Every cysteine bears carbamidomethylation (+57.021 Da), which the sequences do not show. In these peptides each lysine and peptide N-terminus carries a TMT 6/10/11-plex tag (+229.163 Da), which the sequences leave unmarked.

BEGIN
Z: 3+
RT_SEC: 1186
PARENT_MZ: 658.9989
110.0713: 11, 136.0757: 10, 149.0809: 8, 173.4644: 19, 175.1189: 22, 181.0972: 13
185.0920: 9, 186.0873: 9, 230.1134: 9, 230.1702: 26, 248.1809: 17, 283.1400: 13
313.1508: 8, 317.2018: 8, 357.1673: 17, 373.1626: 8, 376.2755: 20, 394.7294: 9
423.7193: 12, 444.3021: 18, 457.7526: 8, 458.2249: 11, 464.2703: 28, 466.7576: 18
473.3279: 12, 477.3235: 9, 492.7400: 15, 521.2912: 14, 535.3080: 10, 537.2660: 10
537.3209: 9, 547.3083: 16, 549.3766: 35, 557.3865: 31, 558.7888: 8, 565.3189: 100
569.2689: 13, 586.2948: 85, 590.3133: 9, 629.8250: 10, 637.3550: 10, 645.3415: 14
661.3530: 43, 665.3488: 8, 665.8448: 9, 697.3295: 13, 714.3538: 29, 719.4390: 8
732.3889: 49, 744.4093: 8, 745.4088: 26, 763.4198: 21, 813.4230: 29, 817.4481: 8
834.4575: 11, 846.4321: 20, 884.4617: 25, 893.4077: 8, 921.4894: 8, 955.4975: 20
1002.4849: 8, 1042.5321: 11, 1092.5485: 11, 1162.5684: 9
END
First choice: WSSAANSSAAVQPGQER (firm, 98%)
Formula: C80[13C]4H132N25[15N]O29; Cleavages seen: 11 of 16; Protein match: Ribosome biogenesis protein YTM1 (YTM1, G0SFB5)
What each peak is:
m/z 175.12: y1
m/z 230.11: SAA internal
m/z 230.17: whole tag
m/z 283.14: QPG internal
m/z 569.27: y5-NH3
m/z 586.29: y5
m/z 590.31: b3
m/z 661.35: b4
m/z 697.33: y6-NH3
m/z 714.35: y6
m/z 732.39: b5
m/z 813.42: y7
m/z 846.43: b6
m/z 884.46: y8
m/z 955.50: y9
m/z 1002.48: b8-H2O
m/z 1042.53: y10
m/z 1162.57: b10

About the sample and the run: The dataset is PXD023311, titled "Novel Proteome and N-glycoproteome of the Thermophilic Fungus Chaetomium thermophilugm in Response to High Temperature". This sample is of Thermochaetoides thermophila origin. Sample conditions: strain: CGMCC 3.17990; material: mycelium; medium: CCM medium; time: 3 days growth; temperature: 30, 50 and 55 °C mixed in one TMT set; fraction: 4. Proteolysis: trypsin. How were the spectra acquired? On Q Exactive Plus, using HCD.